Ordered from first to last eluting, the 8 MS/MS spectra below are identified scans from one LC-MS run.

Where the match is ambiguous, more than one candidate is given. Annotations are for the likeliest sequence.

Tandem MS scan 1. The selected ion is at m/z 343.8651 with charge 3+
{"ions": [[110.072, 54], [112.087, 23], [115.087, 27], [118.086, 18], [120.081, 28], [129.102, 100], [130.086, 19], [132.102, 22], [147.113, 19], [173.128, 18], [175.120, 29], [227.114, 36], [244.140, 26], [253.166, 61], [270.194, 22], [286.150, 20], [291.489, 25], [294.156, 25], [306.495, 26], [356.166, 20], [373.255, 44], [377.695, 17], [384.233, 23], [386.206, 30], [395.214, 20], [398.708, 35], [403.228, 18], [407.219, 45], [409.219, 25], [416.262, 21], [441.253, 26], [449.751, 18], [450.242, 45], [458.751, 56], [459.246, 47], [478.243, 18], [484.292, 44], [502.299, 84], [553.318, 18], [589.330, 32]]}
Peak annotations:
  118.086 y(1)
  373.255 y(3)
  502.299 y(4)
  589.330 y(5)
  458.751 y(8)²⁺
  270.194 b(2)
  384.233 b(3)
  441.253 b(4)
  407.219 b(7)²⁺
  484.292 y(4)-H2O
  449.751 y(8)-H2O²⁺
  450.242 y(8)-NH3²⁺
  253.166 b(2)-NH3
  398.708 b(7)-NH3²⁺
  286.150 int. ER
  112.087 imm R-NH3
Call: IRNGSERVV
Conf.: 0.99
Other possibilities: none close
Error: +0.8 ppm; Protein match: Clathrin interactor 1 (CLINT1, Q14677)

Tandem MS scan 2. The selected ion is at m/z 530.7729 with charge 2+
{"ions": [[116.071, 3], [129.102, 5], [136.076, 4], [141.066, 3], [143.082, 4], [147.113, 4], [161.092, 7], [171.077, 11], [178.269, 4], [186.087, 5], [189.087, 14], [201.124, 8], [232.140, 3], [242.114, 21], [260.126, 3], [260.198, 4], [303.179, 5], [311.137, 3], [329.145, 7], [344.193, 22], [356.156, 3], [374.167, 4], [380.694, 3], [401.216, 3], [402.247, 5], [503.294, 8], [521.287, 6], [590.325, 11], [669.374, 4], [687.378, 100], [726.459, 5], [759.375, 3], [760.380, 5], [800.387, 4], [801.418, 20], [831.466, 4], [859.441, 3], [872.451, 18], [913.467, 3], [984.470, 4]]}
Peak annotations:
  232.140 y(2)
  303.179 y(3)
  402.247 y(4)
  503.294 y(5)
  590.325 y(6)
  687.378 y(7)
  344.193 y(7)²⁺
  801.418 y(8)
  401.216 y(8)²⁺
  872.451 y(9)
  189.087 b(2)
  260.126 b(3)
  374.167 b(4)
  669.374 y(7)-H2O
  171.077 b(2)-H2O
  242.114 b(3)-H2O
  356.156 b(4)-H2O
  161.092 a(2)
  186.087 int. AN
  201.124 int. TV
Call: STANPSTVAGR
Conf.: 0.99
Other possibilities: none close
Error: +0.3 ppm; Protein match: CLIP-associating protein 2 (CLASP2, O75122)

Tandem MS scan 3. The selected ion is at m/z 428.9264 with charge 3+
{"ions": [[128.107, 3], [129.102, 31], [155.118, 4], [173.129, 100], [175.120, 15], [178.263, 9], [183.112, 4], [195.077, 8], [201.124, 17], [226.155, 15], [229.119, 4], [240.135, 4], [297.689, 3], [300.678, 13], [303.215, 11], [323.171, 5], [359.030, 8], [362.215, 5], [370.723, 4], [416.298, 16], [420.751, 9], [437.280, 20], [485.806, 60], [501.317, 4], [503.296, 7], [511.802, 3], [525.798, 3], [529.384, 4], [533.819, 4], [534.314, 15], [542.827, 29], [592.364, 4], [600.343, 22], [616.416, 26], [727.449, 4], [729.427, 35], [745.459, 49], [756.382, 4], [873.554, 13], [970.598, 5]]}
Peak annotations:
  175.120 y(1)
  303.215 y(2)
  416.298 y(3)
  529.384 y(4)
  616.416 y(5)
  745.459 y(6)
  873.554 y(7)
  437.280 y(7)²⁺
  970.598 y(8)
  485.806 y(8)²⁺
  542.827 y(9)²⁺
  592.364 y(10)²⁺
  201.124 b(2)
  756.382 b(7)
  727.449 y(6)-H2O
  533.819 y(9)-H2O²⁺
  534.314 y(9)-NH3²⁺
  183.112 b(2)-H2O
  173.129 a(2)
  226.155 int. PK
Call: TVNPKESILKR
Conf.: 0.99
Other possibilities: none close
Error: +1.0 ppm; Protein match: Retinoblastoma-associated protein (RB1, P06400)

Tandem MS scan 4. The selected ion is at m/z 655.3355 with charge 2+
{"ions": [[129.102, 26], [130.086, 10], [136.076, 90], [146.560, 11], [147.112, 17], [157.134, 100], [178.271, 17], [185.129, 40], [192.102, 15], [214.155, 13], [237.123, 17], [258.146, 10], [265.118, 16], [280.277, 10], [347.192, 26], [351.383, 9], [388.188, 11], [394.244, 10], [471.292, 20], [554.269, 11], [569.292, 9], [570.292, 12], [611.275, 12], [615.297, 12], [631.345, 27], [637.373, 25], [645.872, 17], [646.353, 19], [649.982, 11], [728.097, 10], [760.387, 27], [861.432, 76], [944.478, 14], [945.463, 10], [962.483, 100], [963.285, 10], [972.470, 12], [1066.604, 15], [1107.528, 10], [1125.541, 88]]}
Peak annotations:
  147.112 y(1)
  347.192 y(3)
  631.345 y(6)
  760.387 y(7)
  861.432 y(8)
  962.483 y(9)
  1125.541 y(10)
  185.129 b(2)
  129.102 y(1)-H2O
  130.086 y(1)-NH3
  258.146 y(2)-H2O
  944.478 y(9)-H2O
  1107.528 y(10)-H2O
  554.269 y(10)-H2O²⁺
  945.463 b(9)-H2O
  157.134 a(2)
  237.123 int. YT-CO
  265.118 int. YT
  136.076 imm Y
Call: AIYTTENGIAEK
Conf.: 0.99
Other possibilities: none close
Error: +0.2 ppm; Protein match: Solute carrier family 23 member 2 (SLC23A2, Q9UGH3)

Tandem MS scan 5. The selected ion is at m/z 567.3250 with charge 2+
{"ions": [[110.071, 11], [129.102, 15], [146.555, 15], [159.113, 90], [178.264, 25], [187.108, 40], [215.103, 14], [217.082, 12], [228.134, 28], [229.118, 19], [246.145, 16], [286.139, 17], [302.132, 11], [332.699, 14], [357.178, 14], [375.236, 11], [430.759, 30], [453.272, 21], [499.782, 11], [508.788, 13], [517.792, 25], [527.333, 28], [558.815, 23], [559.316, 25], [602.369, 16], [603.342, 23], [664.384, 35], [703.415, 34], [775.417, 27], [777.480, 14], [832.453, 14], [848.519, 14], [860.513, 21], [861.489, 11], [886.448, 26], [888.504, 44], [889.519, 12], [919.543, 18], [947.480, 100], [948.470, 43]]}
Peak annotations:
  527.333 y(5)
  664.384 y(6)
  332.699 y(6)²⁺
  777.480 y(7)
  848.519 y(8)
  919.543 y(9)
  215.103 b(2)
  286.139 b(3)
  357.178 b(4)
  187.108 a(2)
  558.815 precursor-NH3²⁺
  110.071 imm H
  559.316 precursor-NH3²⁺ isotope
Call: DVAALHGPVVR
Conf.: 0.99
Other possibilities: none close
Error: +0.1 ppm; Protein match: L-amino-acid oxidase (IL4I1, Q96RQ9)

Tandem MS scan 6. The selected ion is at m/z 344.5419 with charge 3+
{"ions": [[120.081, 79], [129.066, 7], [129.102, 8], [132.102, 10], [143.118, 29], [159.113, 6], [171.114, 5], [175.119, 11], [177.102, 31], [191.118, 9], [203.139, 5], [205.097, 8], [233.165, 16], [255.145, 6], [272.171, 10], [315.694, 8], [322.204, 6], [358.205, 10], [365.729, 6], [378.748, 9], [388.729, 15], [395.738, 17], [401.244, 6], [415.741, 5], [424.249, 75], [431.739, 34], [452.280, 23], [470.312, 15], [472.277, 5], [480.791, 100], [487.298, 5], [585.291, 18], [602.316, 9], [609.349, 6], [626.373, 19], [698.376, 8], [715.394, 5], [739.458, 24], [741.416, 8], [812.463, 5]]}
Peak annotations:
  132.102 y(1)
  203.139 y(2)
  487.298 y(4)
  322.204 y(5)²⁺
  378.748 y(6)²⁺
  452.280 y(7)²⁺
  480.791 y(8)²⁺
  129.066 b(2)
  626.373 y(5)-NH3
  739.458 y(6)-NH3
  472.277 y(8)-NH3²⁺
  177.102 int. GF-CO
  205.097 int. GF
  120.081 imm F
Call: AGFLRRQAL
Conf.: 0.98
Other possibilities: none close
Error: +0.3 ppm; Protein match: Neutral amino acid transporter A (SLC1A4, P43007)

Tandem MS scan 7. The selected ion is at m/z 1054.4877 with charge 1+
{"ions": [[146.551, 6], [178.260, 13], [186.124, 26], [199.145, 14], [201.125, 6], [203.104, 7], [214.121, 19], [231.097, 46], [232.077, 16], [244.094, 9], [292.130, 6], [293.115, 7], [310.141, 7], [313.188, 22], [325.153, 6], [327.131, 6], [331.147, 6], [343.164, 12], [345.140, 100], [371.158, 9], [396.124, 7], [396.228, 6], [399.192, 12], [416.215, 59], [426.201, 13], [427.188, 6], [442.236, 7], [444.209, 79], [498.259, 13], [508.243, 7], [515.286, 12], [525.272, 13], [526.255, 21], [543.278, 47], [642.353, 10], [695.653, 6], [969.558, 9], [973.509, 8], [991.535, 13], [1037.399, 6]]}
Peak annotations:
  310.141 y(2)
  231.097 b(2)
  345.140 b(3)
  444.209 b(4)
  543.278 b(5)
  292.130 y(2)-H2O
  426.201 b(4)-H2O
  525.272 b(5)-H2O
  526.255 b(5)-NH3
  203.104 a(2)
  416.215 a(4)
  515.286 a(5)
  186.124 int. NV-CO
  199.145 int. VV
  214.121 int. NV
  232.077 int. CQ
  244.094 int. EN
  313.188 int. NVV
  325.153 int. ENV-H2O
  343.164 int. ENV
Call: TENVVVCQY
Conf.: 0.99
Other possibilities: none close
Error: +0.3 ppm; Protein match: Transcription initiation factor IIA subunit 1 (GTF2A1, P52655)

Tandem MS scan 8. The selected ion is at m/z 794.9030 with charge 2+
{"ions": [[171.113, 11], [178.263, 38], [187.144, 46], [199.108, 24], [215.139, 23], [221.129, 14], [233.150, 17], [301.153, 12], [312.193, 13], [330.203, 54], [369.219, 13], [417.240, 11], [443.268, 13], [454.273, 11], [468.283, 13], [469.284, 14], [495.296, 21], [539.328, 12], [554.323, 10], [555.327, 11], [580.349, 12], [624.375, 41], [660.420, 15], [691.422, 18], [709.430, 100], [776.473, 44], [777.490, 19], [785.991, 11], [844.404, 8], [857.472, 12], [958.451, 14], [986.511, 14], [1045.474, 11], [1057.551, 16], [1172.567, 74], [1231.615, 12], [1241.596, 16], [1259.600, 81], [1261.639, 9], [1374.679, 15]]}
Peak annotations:
  233.150 y(2)
  330.203 y(3)
  417.240 y(4)
  1374.679 y(12)
  215.139 b(2)
  857.472 b(7)
  986.511 b(8)
  1057.551 b(9)
  1172.567 b(10)
  1259.600 b(11)
  312.193 y(3)-H2O
  1241.596 b(11)-H2O
  187.144 a(2)
  1231.615 a(11)
  171.113 int. PT-CO
  199.108 int. PT
Call: TINPRFQEADSPTL
Conf.: 0.99
Other possibilities: none close
Error: +1.4 ppm; Protein match: Integrin beta-7 (ITGB7, P26010)

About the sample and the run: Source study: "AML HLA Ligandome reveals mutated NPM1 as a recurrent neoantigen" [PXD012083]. The origin of the sample is Homo sapiens. Protease treatment was omitted before the peptides were measured. The method of fragmentation was HCD.